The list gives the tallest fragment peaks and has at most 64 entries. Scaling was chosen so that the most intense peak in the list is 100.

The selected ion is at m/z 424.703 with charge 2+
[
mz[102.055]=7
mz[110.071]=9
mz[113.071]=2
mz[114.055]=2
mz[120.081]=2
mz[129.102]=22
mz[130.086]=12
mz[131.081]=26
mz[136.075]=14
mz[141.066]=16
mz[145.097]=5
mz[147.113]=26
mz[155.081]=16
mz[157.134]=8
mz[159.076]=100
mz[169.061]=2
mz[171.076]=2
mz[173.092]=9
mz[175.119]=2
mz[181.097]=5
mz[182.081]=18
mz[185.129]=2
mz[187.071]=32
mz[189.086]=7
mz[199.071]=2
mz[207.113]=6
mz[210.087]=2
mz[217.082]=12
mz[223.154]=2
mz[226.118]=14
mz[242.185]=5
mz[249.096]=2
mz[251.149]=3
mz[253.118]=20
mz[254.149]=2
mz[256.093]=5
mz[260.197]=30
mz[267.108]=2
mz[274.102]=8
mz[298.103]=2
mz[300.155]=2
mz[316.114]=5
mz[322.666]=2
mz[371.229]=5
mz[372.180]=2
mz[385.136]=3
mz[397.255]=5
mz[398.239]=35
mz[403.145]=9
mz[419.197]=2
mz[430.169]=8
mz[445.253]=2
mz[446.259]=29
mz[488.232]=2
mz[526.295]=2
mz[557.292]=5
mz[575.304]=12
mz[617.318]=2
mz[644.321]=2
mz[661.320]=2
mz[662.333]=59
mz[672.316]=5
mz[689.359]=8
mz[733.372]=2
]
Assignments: 147.113 is y1 +K; 446.259 is y4 +LDA; 575.304 is y5 +E; 662.333 is y6 +S; 187.071 is b2 +GE; 274.102 is b3 +S; 403.145 is b4 +E; 129.102 is y1-H2O; 130.086 is y1-NH3; 557.292 is y5-H2O; 644.321 is y6-H2O; 322.666 is y6-H2O++; 169.061 is b2-H2O; 256.093 is b3-H2O; 385.136 is b4-H2O; 159.076 is a2; 189.086 is internal ES-CO; 199.071 is internal ES-H2O; 217.082 is internal ES; 300.155 is internal LDA; 102.055 is Imm-E
Sequence: GESELDAK
Match probability: 90%
Modifications: none; Calculated monoisotopic mass: 847.3923 Da; Bond coverage: 4 of 7; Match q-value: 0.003; Order not fixed by the main ion series: G1-E2, L5-A7

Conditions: Proteins were proteolysed with trypsin. Spectra were acquired on Q Exactive.